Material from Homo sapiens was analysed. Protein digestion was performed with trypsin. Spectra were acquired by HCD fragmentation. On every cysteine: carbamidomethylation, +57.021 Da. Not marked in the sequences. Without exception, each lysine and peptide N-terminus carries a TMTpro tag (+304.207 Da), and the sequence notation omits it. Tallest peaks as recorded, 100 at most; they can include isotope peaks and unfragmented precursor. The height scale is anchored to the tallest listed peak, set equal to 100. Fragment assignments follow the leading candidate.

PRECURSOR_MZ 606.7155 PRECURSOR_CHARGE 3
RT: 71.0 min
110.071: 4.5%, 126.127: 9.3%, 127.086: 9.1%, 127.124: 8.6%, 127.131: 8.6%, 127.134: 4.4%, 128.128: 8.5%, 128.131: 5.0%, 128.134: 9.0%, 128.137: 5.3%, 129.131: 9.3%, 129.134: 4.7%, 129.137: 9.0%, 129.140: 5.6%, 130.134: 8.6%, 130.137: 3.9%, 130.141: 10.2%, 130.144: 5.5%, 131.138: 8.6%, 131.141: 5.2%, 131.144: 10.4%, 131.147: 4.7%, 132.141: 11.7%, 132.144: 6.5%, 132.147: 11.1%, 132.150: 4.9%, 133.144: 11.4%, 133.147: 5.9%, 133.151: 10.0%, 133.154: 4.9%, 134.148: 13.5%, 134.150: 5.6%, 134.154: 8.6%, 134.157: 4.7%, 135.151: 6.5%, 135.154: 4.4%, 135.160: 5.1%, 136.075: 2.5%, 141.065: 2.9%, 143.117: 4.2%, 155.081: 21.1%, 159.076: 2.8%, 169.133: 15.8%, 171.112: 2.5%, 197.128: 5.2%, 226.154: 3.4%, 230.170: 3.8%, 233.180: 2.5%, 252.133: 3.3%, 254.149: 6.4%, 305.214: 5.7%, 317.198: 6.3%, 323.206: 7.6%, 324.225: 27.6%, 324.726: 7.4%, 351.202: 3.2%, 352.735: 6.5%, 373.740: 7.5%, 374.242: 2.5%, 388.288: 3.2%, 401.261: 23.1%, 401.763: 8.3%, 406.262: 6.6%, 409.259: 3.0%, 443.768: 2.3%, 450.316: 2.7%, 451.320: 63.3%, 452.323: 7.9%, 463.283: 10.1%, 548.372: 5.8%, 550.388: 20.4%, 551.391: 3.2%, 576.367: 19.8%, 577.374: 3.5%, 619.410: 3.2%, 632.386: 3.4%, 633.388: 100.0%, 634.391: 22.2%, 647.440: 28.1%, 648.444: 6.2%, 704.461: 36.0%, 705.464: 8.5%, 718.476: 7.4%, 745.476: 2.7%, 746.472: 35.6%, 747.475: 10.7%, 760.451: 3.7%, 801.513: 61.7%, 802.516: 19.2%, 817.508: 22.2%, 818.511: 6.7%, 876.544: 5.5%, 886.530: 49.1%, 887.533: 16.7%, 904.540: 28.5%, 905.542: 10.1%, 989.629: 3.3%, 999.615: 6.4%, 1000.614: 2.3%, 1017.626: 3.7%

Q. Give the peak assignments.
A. y1+ at 451.320; y2+ at 550.388; y3+ at 647.440; y3++ at 324.225; y4+ at 704.461; y4++ at 352.735; y5+ at 801.513; y5++ at 401.261; b1+ at 406.262; b2+ at 463.283; b3+ at 576.367; b4+ at 633.388; b5+ at 746.472; b6+ at 817.508; b7+ at 904.540; b8+ at 1017.626; b7-H2O+ at 886.530; b8-H2O+ at 999.615; a3+ at 548.372; a5+ at 718.476; a7+ at 876.544; a8+ at 989.629; int PG-CO at 127.086; int AS-H2O at 141.065; int GL-CO at 143.117; int PG at 155.081; int AS at 159.076; int PV-CO at 169.133; int GL at 171.112; int PV at 197.128; int PGP at 252.133; int GPV at 254.149; int PGPV at 351.202; cleaved tag at 305.214; reporter ion at 126.127; reporter ion at 127.124; reporter ion at 127.131; reporter ion at 127.134; reporter ion at 128.128; reporter ion at 128.131; reporter ion at 128.134; reporter ion at 128.137; reporter ion at 129.131; reporter ion at 129.134; reporter ion at 129.137; reporter ion at 129.140; reporter ion at 130.134; reporter ion at 130.137; reporter ion at 130.141; reporter ion at 130.144; reporter ion at 131.138; reporter ion at 131.141; reporter ion at 131.144; reporter ion at 131.147; reporter ion at 132.141; reporter ion at 132.144; reporter ion at 132.147; reporter ion at 132.150; reporter ion at 133.144; reporter ion at 133.147; reporter ion at 133.151; reporter ion at 133.154; reporter ion at 134.148; reporter ion at 134.150; reporter ion at 134.154; reporter ion at 134.157; reporter ion at 135.151; reporter ion at 135.154; reporter ion at 135.160; y3++ 13C at 324.726; y5++ 13C at 401.763; y1+ 13C at 452.323; y2+ 13C at 551.391; b3+ 13C at 577.374; b4+ 13C at 634.391; y3+ 13C at 648.444; y4+ 13C at 705.464; b5+ 13C at 747.475; y5+ 13C at 802.516; b6+ 13C at 818.511; b7-H2O+ 13C at 887.533; b7+ 13C at 905.542; b8-H2O+ 13C at 1000.614

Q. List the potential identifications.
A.
1. TGLGLASLPGPVK	0.99

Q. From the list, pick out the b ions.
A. b1, b2, b3, b4, b5, b6, b7 and b8.

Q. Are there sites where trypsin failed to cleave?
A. None.

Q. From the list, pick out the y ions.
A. y1, y2, y3, y4 and y5.

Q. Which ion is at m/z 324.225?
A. The peak at m/z 324.225 comes from y3++, that is, the last 3 residues (PVK), charge 2+.